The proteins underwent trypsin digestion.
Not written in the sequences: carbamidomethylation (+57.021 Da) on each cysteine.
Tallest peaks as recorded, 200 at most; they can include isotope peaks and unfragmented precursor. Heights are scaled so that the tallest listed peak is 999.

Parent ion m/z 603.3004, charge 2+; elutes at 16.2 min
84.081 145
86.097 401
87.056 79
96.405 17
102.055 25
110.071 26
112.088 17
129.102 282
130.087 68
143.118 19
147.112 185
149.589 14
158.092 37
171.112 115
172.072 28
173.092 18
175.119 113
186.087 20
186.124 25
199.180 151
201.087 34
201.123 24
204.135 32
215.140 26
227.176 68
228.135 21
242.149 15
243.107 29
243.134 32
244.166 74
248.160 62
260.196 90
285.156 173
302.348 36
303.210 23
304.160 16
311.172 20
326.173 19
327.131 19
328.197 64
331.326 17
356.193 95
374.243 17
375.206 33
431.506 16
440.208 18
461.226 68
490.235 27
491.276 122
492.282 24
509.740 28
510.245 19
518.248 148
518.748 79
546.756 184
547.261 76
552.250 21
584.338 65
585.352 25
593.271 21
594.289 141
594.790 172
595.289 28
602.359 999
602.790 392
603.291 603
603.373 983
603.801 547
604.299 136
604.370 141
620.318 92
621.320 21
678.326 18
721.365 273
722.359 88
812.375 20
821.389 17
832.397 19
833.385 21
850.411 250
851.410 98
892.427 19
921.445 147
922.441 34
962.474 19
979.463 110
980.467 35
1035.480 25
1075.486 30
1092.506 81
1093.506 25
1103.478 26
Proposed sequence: LGNAETEGMRK
Conf.: 0.99
Modifications: none
Molecular formula: C48H84N16O18S
Share of listed intensity explained: 43%
Observed mass: 1204.586 Da
Order taken from the database: G8-M9
Interpreted peaks: y1 +K = 147.112, y2 +R = 303.210, y4 +GM = 491.276, y5 +E = 620.318, y6 +T = 721.365, y7 +E = 850.411, y8 +A = 921.445, y8 2+ = 461.226, y9 +N = 1035.480, y9 2+ = 518.248, y10 +G = 1092.506, y10 2+ = 546.756, b2 +LG = 171.112, b3 +N = 285.156, b4 +A = 356.193, y1-H2O = 129.102, y1-NH3 = 130.087, y7-H2O = 832.397, y7-NH3 = 833.385, y9-NH3 2+ = 509.740, y10-NH3 = 1075.486, a2 = 143.118, a4 = 328.197, precursor-H2O 2+ = 594.289, precursor-NH3 2+ = 594.790, int(NA-CO) = 158.092, int(GN) = 172.072, int(AE-CO) = 173.092, int(NA) = 186.087, int(AE) = 201.087, int(GNA) = 243.107, immonium K-NH3 = 84.081, immonium L/I = 86.097, immonium N = 87.056, immonium E = 102.055, immonium R-NH3 = 112.088, y4 13C = 492.282, y9-NH3 2+ 13C = 510.245, y9 2+ 13C = 518.748, y10 2+ 13C = 547.261, precursor-NH3 2+ 13C = 595.289, y5 13C = 621.320, y7 13C = 851.410, y8 13C = 922.441, y10 13C = 1093.506